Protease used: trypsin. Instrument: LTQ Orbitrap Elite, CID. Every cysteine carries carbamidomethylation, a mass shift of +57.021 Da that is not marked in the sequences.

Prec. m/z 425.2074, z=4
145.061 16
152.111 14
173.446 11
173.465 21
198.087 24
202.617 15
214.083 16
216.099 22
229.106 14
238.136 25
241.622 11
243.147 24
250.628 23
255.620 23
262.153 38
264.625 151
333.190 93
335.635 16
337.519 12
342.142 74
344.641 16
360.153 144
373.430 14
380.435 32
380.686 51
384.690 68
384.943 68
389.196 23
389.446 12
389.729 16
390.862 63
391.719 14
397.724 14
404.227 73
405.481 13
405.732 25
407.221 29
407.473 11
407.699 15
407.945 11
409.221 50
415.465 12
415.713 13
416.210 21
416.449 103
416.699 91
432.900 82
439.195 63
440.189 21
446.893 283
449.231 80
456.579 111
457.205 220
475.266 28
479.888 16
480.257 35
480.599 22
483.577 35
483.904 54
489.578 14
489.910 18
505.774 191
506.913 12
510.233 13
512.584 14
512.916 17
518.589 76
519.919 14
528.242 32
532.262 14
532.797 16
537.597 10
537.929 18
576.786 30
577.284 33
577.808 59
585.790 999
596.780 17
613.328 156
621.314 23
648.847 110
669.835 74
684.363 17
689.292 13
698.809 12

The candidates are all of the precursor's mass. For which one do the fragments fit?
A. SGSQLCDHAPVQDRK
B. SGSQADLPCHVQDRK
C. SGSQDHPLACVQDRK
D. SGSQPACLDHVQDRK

Best fit: D
Matching the b and y ions to the spectrum gives 8 for A, 9 for B, 8 for C and 17 for D.

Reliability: 99%
Interpreted peaks: 145.061 b2, 152.111 y2 2+, 198.087 internal SQ-H2O, 214.083 b3-H2O, 216.099 internal SQ, 337.519 y8 3+, 342.142 b4-H2O, 360.153 b4, 389.196 y13 4+, 389.446 y13 4+ isotope, 390.862 y9 3+, 391.719 y6 2+, 439.195 b5-H2O, 446.893 y11 3+, 449.231 y7 2+, 457.205 b5, 489.578 y12 3+, 489.910 y12 3+ isotope, 505.774 y8 2+, 510.233 b6-H2O, 518.589 y13 3+, 528.242 b6, 537.597 y14 3+, 537.929 y14 3+ isotope, 576.786 y9-H2O 2+, 577.284 y9-H2O 2+ isotope, 585.790 y9 2+, 621.314 y10 2+, 669.835 y11 2+, 689.292 b13-H2O 2+